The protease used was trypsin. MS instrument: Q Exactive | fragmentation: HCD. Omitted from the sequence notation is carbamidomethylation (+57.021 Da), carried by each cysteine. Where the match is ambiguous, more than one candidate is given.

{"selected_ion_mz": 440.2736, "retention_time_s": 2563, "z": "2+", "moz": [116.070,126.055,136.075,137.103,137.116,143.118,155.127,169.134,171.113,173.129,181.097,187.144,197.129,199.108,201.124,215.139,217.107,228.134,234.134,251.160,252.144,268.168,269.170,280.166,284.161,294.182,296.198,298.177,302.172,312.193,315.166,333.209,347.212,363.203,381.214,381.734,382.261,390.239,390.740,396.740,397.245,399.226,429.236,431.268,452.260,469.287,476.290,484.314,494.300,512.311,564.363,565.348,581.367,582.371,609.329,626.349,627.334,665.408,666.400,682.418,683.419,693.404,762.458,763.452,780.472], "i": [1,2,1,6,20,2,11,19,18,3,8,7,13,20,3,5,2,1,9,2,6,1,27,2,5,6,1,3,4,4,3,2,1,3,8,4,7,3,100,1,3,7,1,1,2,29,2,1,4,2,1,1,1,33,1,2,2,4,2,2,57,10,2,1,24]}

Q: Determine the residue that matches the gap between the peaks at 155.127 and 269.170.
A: The step is 114.043; asparagine (N) has residue mass 114.043 and matches it.

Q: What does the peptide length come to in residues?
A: It has 8 residues.

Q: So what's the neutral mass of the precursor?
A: 878.533 Da, obtained as 2 × (m/z − 1.00728).

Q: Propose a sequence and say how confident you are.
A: VPTISINK[Label:13C(6)15N(2)] (0.99)

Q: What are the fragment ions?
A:
| m/z | ion |
|---|---|
| 155.13 | y1 |
| 269.17 | y2 |
| 469.29 | y4 |
| 582.37 | y5 |
| 683.42 | y6 |
| 780.47 | y7 |
| 390.74 | y7^2 |
| 197.13 | b2 |
| 298.18 | b3 |
| 137.12 | y1-18 |
| 251.16 | y2-18 |
| 252.14 | y2-17 |
| 452.26 | y4-17 |
| 564.36 | y5-18 |
| 565.35 | y5-17 |
| 665.41 | y6-18 |
| 333.21 | y6-18^2 |
| 762.46 | y7-18 |
| 763.45 | y7-17 |
| 381.73 | y7-18^2 |
| 280.17 | b3-18 |
| 169.13 | a2 |
| 431.27 | precursor-18^2 |
| 171.11 | internal PT-28 |
| 173.13 | internal IS-28 |
| 181.10 | internal PT-18 |
| 187.14 | internal TI-28 |
| 199.11 | internal PT |
| 201.12 | internal IS |
| 215.14 | internal TI |
| 228.13 | internal IN |
| 284.16 | internal TIS-18 |
| 294.18 | internal PTI-18 |
| 302.17 | internal TIS |
| 312.19 | internal PTI |
| 315.17 | internal SIN |
| 399.23 | internal PTIS |
| 512.31 | internal PTISI |
| 626.35 | internal PTISIN |

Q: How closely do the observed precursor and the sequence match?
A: Error +1.1 ppm vs. calculated m/z 440.2731.

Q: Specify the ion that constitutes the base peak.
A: m/z 390.740 corresponds to y7^2, i.e. the last 7 residues (PTISINK), charge 2+.